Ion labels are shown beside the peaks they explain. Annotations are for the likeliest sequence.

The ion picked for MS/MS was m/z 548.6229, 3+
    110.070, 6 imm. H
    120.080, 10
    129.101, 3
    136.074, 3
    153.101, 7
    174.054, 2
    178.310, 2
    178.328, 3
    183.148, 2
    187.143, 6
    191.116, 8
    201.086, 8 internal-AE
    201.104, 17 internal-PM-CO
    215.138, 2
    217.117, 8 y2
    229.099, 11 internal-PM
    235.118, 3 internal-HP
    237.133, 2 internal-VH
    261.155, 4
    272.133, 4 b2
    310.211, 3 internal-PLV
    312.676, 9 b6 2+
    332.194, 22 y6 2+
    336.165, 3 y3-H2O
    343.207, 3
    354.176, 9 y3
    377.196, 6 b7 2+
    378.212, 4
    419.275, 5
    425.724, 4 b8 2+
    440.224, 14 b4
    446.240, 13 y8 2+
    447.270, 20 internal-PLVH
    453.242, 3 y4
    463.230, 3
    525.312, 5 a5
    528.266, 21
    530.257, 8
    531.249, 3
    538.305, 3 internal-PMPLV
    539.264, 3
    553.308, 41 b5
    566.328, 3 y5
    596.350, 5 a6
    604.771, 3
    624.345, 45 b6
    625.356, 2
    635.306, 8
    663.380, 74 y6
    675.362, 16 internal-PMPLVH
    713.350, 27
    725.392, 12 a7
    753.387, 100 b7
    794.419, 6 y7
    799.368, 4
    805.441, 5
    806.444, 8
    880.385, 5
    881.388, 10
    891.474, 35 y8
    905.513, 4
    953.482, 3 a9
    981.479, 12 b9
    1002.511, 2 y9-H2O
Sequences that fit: {"RDPALAEPMPLVHPT": "99%"}
Modified residues: none; Elemental formula: C73H118N20O21S; Calculated monoisotopic mass: 1642.8501 Da; Precursor mass error: -2.0 ppm; Bond coverage: 11 of 14; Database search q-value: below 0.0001; Specificity: one end was not made by the enzyme

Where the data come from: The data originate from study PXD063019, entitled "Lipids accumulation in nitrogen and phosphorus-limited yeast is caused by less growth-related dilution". Species in the dataset: Yarrowia lipolytica and Rhodotorula toruloides. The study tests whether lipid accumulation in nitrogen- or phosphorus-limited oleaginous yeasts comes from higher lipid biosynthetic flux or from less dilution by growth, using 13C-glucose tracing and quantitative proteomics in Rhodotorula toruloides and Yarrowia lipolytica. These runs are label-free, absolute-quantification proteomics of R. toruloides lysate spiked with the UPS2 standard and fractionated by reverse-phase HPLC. Experimental condition: strain: IFO0880; material: cells; method: label-free data-dependent acquisition, Orbitrap Fusion Lumos. Enzyme: trypsin. How were the ions fragmented? By HCD.